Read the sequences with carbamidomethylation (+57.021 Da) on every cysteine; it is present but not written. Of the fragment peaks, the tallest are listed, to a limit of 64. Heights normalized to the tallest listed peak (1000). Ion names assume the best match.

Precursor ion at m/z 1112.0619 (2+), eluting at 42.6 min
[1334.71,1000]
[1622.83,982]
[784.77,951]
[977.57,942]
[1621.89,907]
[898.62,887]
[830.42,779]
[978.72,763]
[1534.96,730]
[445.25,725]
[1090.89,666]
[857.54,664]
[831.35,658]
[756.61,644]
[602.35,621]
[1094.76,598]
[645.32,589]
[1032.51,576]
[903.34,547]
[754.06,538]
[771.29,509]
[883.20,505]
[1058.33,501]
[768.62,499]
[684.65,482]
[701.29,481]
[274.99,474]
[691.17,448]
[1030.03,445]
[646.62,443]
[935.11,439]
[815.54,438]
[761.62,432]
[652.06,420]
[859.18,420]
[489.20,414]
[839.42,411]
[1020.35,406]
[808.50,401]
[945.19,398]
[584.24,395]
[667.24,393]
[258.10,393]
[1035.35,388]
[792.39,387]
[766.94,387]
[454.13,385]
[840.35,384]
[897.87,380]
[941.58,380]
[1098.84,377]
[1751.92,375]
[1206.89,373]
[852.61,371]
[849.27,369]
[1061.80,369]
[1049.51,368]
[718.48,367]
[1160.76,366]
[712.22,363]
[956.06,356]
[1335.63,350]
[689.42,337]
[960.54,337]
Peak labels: 274.99 -> y2; 445.25 -> y4; 645.32 -> y6; 830.42 -> y8; 977.57 -> y9; 1090.89 -> y10; 1334.71 -> y12; 1534.96 -> y14; 1621.89 -> y15; 489.20 -> b5; 602.35 -> b6; 689.42 -> b7; 584.24 -> b6-18; 1335.63 -> y12 isotope; 1622.83 -> y15 isotope
Peptide: DSTQGISSLEDLFGQTVAVQK (prob. 99%)
Explained intensity: 30% | Backbone bonds with an ion: 10 of 20 | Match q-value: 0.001 | Stretches of unproven order: D1-G5, S8-L9, E10-D11, G14-Q15, T16-V17, A18-V19, Q20-K21

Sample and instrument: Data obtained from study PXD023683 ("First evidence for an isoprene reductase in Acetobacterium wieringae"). The protease used was trypsin. The measurements used Orbitrap Fusion Lumos as the mass spectrometer and HCD for fragmentation. Fragment m/z values are accurate only to about 0.5.